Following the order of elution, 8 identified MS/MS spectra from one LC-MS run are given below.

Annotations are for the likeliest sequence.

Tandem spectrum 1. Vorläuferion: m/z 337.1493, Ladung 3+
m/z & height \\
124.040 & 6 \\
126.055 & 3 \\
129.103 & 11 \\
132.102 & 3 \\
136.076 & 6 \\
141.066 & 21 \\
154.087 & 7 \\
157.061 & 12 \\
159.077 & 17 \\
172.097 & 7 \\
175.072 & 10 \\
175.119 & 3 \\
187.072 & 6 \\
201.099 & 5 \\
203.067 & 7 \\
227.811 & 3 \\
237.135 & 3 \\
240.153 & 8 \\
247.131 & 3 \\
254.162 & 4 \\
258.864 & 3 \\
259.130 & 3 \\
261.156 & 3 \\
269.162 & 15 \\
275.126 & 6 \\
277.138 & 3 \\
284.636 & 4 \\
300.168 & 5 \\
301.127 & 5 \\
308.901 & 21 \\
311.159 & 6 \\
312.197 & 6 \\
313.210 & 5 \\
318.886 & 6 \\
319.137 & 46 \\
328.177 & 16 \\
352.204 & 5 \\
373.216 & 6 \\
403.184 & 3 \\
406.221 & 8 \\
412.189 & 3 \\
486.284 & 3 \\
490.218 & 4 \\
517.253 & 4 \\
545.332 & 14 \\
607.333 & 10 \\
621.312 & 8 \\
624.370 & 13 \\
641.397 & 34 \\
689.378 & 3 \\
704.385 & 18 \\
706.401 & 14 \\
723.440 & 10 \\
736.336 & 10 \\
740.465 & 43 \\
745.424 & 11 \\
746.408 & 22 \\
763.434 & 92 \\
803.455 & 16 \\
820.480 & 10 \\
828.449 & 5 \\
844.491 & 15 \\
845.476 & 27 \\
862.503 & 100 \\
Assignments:
- 132.10: y1
- 159.08: a2
- 187.07: b2
- 259.13: y4-NH3++
- 269.16: y2
- 275.13: y7+++
- 311.16: y5++
- 403.18: y7-H2O++
- 406.22: y3
- 412.19: y7++
- 517.25: y4-NH3
- 621.31: y5
- 736.34: y6
Candidate peptides:
- GESDSQHHL, 0.90
PTMs: none
Precursor error: -0.0 ppm
Explained intensity: 11%
Bond coverage: 6 of 8

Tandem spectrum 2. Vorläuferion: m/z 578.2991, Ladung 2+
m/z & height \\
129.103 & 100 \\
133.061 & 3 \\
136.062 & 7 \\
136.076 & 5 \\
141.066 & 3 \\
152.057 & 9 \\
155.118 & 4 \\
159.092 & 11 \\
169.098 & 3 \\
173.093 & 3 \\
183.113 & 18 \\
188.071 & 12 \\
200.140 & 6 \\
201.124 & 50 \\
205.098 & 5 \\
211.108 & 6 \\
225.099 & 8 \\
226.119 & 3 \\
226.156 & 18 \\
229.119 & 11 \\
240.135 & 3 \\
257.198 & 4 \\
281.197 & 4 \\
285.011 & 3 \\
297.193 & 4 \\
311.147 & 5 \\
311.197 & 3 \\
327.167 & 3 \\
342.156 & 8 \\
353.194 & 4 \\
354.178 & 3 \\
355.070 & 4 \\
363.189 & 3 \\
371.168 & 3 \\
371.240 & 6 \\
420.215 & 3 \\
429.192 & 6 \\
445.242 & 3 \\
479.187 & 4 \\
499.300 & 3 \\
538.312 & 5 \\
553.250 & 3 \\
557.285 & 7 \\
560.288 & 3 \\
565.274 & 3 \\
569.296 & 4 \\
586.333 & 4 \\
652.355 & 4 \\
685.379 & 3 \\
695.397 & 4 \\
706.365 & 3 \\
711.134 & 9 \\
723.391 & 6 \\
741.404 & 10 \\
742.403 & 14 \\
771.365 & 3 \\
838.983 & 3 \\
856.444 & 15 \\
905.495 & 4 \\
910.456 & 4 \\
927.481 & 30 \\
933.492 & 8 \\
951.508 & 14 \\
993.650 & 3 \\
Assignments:
- 159.09: Imm-W
- 201.12: a2
- 205.10: y1
- 211.11: b2-H2O
- 229.12: b2
- 342.16: y2
- 353.19: int(KSH)
- 363.19: y6-NH3++
- 420.22: y7-NH3++
- 429.19: y3
- 557.29: y4
- 569.30: p-H2O++
- 685.38: y5
- 742.40: y6
- 856.44: y7
- 910.46: y8-NH3
- 927.48: y8
- 933.49: b9-H2O
- 951.51: b9
Candidate peptides:
- EVANGKKSHW, 0.99
PTMs: none
Precursor error: +0.3 ppm
Explained intensity: 39%
Bond coverage: 8 of 9

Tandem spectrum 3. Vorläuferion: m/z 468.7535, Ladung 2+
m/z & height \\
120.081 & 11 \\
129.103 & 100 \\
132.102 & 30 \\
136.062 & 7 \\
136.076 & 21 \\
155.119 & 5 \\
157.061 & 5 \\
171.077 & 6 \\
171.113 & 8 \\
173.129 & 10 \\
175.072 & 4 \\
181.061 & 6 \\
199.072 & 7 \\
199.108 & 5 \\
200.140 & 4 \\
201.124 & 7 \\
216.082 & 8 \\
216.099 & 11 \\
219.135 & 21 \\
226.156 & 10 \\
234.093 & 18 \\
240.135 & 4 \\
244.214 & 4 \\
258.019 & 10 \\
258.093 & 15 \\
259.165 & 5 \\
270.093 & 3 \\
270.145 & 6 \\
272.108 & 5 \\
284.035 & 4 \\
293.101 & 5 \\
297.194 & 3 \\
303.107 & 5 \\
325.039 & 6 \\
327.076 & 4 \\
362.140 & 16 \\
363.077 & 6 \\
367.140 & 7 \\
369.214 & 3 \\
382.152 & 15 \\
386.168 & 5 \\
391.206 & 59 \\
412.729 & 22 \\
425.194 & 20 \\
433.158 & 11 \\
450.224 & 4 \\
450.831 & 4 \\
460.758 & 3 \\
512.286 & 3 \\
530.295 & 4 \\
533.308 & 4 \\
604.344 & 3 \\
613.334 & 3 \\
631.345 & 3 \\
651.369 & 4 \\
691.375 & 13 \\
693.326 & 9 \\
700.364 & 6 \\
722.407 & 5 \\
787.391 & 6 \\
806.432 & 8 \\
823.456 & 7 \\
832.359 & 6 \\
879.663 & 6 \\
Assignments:
- 132.10: y1
- 201.12: y2-H2O
- 219.14: y2
- 297.19: b3-H2O
- 512.29: b5-H2O
- 530.30: b5
- 613.33: b6-H2O
- 631.35: b6
- 700.36: b7-H2O
- 787.39: b8-H2O
Candidate peptides:
- KVSQSTSSL, 0.90
PTMs: none
Precursor error: +0.1 ppm
Explained intensity: 13%
Bond coverage: 4 of 8

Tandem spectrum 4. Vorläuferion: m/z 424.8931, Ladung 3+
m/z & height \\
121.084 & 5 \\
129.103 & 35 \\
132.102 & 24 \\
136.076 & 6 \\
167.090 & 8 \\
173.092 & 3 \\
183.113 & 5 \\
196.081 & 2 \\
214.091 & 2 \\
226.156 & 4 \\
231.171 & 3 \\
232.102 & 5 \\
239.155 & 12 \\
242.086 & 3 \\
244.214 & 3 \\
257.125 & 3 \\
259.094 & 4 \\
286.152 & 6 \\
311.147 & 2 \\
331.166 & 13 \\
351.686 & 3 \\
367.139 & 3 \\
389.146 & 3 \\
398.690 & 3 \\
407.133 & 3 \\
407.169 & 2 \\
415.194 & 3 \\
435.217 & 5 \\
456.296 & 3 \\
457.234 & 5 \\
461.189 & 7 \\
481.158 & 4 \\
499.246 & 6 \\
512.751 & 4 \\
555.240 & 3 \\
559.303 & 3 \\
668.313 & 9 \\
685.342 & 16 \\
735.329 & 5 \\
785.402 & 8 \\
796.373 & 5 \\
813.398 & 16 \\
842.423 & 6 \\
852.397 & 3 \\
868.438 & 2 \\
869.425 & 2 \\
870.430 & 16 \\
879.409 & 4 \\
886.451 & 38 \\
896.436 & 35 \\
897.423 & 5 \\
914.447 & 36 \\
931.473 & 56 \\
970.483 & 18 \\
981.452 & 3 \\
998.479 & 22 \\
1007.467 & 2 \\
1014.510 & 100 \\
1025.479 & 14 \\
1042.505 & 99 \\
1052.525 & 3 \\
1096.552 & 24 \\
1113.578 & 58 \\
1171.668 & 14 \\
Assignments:
- 132.10: y1
- 231.17: y2
- 286.15: b2
- 398.69: b6-NH3++
- 415.19: b3
- 512.75: b8-H2O++
- 668.31: b5-NH3
- 685.34: b5
- 785.40: a6
- 796.37: b6-NH3
- 813.40: b6
- 886.45: a7
- 896.44: b7-H2O
- 897.42: b7-NH3
- 914.45: b7
- 1014.51: a8
- 1025.48: b8-NH3
- 1042.51: b8
Candidate peptides:
- REERNQTQVL, 0.99
PTMs: none
Precursor error: -0.6 ppm
Explained intensity: 51%
Bond coverage: 7 of 9

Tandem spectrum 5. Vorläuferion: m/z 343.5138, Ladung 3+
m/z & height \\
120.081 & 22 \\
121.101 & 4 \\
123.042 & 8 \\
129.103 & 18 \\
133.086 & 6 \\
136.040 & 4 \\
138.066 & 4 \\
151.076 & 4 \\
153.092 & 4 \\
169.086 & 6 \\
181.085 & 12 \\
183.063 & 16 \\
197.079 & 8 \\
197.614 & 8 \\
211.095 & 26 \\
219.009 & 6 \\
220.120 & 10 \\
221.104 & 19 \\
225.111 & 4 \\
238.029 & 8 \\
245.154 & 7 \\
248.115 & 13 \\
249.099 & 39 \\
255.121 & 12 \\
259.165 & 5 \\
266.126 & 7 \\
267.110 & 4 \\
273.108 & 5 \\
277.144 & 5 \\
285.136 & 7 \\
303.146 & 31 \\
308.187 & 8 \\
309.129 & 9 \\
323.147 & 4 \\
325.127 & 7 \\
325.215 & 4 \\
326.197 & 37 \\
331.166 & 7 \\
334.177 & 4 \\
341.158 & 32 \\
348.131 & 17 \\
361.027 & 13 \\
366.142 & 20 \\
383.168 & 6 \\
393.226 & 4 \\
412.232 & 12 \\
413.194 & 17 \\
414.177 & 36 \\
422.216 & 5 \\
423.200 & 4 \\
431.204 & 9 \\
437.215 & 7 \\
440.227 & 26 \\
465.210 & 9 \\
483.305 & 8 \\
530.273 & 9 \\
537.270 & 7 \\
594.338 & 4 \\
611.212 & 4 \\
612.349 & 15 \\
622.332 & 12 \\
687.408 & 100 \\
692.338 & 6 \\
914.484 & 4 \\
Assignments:
- 120.08: Imm-F
- 285.14: y2-H2O
- 303.15: y2
- 383.17: b3-NH3
- 393.23: y6++
- 413.19: y3-H2O
- 414.18: y3-NH3
- 431.20: y3
- 530.27: y4
- 914.48: y7
Candidate peptides:
- NERVVQHF, 0.99
PTMs: none
Precursor error: -0.3 ppm
Explained intensity: 18%
Bond coverage: 5 of 7

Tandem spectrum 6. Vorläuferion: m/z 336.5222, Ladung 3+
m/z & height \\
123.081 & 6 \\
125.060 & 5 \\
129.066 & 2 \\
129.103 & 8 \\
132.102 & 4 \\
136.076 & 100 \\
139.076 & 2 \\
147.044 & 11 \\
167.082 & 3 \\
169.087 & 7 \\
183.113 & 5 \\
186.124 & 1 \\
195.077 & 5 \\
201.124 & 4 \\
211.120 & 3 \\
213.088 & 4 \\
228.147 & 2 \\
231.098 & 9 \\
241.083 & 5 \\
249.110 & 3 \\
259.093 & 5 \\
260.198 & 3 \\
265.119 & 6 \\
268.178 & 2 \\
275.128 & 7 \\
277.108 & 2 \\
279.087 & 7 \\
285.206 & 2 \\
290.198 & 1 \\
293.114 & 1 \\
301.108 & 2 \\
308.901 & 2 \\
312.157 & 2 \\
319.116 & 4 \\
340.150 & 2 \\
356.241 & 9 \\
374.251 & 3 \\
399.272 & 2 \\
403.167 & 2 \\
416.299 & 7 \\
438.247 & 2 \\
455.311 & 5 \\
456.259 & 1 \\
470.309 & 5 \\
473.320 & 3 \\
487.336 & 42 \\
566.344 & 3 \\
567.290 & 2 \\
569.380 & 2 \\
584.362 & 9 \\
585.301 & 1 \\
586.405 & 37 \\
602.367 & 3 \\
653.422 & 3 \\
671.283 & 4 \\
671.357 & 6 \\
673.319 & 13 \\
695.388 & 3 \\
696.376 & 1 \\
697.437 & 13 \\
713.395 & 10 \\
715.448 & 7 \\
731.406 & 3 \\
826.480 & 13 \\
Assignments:
- 132.10: y1
- 136.08: Imm-Y
- 228.15: int(AR)
- 231.10: int(EE-CO)
- 241.08: int(EE-H2O)
- 259.09: int(EE)
- 260.20: y2
- 265.12: a2
- 285.21: int(RK)
- 293.11: b2
- 356.24: int(ARK)
- 399.27: y3-NH3
- 416.30: y3
- 455.31: int(VARK)
- 456.26: int(EVAR)
- 470.31: y4-NH3
- 487.34: y4
- 569.38: y5-NH3
- 586.41: y5
- 697.44: y6-H2O
- 715.45: y6
- 826.48: y7-H2O
Candidate peptides:
- YEEVARKL, 0.99
PTMs: none
Precursor error: +0.0 ppm
Explained intensity: 62%
Bond coverage: 6 of 7

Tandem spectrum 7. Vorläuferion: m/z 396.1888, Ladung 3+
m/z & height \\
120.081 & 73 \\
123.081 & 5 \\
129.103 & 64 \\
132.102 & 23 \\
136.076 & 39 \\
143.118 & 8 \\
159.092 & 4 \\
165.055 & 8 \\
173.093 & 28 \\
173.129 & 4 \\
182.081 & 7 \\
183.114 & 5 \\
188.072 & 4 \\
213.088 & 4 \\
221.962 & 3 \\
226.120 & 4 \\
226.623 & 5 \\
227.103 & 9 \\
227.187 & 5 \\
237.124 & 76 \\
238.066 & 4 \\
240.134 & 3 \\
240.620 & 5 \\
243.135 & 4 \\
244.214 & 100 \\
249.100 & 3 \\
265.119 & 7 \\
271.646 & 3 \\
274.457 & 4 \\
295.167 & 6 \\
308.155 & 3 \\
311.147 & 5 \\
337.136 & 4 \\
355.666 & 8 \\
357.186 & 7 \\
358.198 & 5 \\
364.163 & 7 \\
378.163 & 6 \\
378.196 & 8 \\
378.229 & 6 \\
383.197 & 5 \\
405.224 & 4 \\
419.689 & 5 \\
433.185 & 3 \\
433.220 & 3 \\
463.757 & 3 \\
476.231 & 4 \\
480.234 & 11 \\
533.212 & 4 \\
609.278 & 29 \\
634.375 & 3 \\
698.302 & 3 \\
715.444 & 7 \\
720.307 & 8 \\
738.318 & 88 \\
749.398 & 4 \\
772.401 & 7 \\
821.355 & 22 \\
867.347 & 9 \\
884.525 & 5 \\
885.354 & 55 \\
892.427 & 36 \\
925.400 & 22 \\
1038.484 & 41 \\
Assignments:
- 132.10: y1
- 240.62: b4++
- 480.23: b4
- 609.28: b5
- 720.31: b6-H2O
- 738.32: b6
- 821.36: b7-CH4SO
- 867.35: b7-H2O
- 885.35: b7
Candidate peptides:
- REGHEEM[Oxidation]VAL, 0.99
PTMs: oxidation on M7
Precursor error: -0.2 ppm
Explained intensity: 26%
Bond coverage: 5 of 9

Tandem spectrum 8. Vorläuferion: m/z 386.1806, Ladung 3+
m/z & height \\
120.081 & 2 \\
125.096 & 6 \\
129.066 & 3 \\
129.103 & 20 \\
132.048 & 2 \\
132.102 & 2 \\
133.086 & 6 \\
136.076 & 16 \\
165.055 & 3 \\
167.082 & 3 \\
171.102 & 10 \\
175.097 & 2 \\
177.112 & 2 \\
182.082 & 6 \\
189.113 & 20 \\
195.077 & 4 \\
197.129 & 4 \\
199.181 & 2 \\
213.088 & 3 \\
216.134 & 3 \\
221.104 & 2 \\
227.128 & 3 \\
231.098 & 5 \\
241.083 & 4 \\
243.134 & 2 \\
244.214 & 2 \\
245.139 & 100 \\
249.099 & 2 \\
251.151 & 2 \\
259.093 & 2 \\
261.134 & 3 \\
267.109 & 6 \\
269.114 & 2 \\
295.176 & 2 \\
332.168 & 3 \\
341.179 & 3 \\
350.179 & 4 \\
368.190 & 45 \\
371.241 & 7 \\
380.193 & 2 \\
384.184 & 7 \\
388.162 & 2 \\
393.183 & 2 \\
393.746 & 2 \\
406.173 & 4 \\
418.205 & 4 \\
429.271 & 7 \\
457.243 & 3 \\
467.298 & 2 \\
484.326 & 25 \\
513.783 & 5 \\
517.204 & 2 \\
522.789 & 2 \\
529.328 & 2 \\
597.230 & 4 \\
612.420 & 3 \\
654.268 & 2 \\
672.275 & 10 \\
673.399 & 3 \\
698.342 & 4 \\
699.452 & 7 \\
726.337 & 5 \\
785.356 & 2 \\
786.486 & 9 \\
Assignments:
- 136.08: Imm-Y
- 182.08: y1
- 231.10: a2
- 241.08: b2-H2O
- 259.09: b2
- 269.11: y2
- 388.16: y3-H2O
- 393.18: y6++
- 406.17: y3
- 517.20: y4-H2O
- 654.27: y5-H2O
- 672.28: y5
- 785.36: y6
Candidate peptides:
- EEILHEHSY, 0.90
PTMs: none
Precursor error: +0.3 ppm
Explained intensity: 13%
Bond coverage: 6 of 8

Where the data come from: This one is from Homo sapiens. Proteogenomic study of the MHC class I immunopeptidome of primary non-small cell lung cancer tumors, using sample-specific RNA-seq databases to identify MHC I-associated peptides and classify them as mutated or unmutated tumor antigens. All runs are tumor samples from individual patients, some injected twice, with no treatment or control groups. The sample: material: lung tumor tissue; clinical group: non-small cell lung carcinoma; extract: MHC class I immunoprecipitation (W6/32), eluted peptides. Protease treatment was omitted before the peptides were measured. The spectra were recorded on orbitrap.